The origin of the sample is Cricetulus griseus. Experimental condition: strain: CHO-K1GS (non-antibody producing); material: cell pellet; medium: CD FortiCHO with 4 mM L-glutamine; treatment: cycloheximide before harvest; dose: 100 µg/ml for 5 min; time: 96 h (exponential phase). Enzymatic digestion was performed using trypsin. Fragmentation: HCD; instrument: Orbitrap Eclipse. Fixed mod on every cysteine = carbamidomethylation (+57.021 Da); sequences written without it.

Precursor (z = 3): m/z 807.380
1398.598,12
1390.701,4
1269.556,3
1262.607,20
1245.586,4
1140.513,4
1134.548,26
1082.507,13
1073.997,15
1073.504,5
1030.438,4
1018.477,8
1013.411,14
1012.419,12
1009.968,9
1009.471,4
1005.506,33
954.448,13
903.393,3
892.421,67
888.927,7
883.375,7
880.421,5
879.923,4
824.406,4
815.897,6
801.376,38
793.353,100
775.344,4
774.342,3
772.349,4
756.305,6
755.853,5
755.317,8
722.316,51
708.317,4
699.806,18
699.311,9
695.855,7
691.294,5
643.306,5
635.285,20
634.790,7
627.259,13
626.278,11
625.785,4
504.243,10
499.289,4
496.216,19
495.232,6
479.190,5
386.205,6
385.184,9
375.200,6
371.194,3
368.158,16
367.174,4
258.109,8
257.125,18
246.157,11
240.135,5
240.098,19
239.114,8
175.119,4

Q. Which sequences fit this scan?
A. QQQQMEQEKQELVASMEEAR
Confidence in the match: near certain, 99%
Competing matches: none

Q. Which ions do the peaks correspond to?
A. 175.119 (y1), 239.114 (b2-H2O), 240.098 (b2-NH3), 246.157 (y2), 257.125 (b2), 258.109 (EQ internal), 367.174 (b3-H2O), 368.158 (b3-NH3), 371.194 (QEL internal), 375.200 (y3), 385.184 (b3), 386.205 (QEK internal), 495.232 (b4-H2O), 496.216 (b4-NH3), 499.289 (KQEL internal), 504.243 (y4), 626.278 (b5-H2O), 627.259 (b5-NH3), 634.790 (b10-H2O++), 635.285 (y5), 695.855 (y12++), 699.311 (b11-H2O++), 699.806 (b11-NH3++), 708.317 (b11++), 722.316 (y6), 755.317 (b6-H2O), 755.853 (b12-H2O++), 756.305 (b6-NH3), 775.344 (y7-H2O), 793.353 (y7), 801.376 (precursor-H2O+++), 815.897 (y14-NH3++), 824.406 (y14++), 879.923 (y15-H2O++), 880.421 (y15-NH3++), 883.375 (b7-H2O), 888.927 (y15++), 892.421 (y8), 954.448 (y16++), 1005.506 (y9), 1009.471 (y17-H2O++), 1009.968 (y17-NH3++), 1012.419 (b8-H2O), 1013.411 (b8-NH3), 1018.477 (y17++), 1030.438 (b8), 1073.504 (y18-H2O++), 1073.997 (y18-NH3++), 1082.507 (y18++), 1134.548 (y10), 1140.513 (b9-H2O), 1245.586 (y11-NH3), 1262.607 (y11), 1269.556 (b10-NH3), 1390.701 (y12), 1398.598 (b11-NH3)

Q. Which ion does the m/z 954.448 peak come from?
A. m/z: 954.448 | Ion: y16++ | Description: the last 16 residues (MEQEKQELVASMEEAR), charge 2+

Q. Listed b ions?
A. b2, b3, b8 and b11.

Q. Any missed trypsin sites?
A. The number of missed sites is 1: after K9.

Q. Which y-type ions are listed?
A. y1, y2, y3, y4, y5, y6, y7, y8, y9, y10, y11, y12, y14, y15, y16, y17 and y18.